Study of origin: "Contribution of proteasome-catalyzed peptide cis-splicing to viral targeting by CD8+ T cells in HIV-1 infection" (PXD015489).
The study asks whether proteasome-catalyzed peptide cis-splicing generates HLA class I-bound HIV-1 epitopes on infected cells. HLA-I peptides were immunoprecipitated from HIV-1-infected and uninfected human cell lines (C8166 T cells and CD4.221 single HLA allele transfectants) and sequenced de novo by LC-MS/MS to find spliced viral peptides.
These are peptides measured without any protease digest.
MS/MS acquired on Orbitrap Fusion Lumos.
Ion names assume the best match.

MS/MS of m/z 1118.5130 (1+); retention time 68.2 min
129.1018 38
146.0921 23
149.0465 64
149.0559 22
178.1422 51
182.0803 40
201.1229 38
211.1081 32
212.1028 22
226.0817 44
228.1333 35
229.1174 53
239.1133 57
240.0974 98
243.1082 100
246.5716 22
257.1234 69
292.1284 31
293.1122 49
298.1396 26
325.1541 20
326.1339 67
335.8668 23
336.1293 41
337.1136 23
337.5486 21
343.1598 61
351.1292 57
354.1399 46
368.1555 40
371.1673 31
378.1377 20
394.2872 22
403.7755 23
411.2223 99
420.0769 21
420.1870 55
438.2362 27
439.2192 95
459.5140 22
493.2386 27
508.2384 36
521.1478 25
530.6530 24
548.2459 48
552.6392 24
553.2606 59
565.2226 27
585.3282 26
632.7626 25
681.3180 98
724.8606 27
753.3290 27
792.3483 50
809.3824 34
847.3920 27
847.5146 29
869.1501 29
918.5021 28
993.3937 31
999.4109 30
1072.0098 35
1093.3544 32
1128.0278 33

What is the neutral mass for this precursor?
From (m/z − 1.00728) × 1 we get 1117.506 Da.

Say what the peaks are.
y1 +Y: 182.0803
b2 +[-17.0265]-QV: 211.1081
b3 +D: 326.1339
b4 +L: 439.2192
b5 +N: 553.2606
b6 +Q: 681.3180
b7 +Q: 809.3824
y2-H2O: 292.1284
y3-H2O: 420.1870
y4-H2O: 548.2459
b7-NH3: 792.3483
a3: 298.1396
a4: 411.2223

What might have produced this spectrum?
{"[-17.0265]-QVDLNQQQY": "very strong"}

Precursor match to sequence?
The calculated m/z equals 1118.5113; accordingly, the error equals +1.5 ppm.

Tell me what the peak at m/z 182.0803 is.
The annotation at m/z 182.0803 is y1, which stands for the last residue (Y), charge 1+.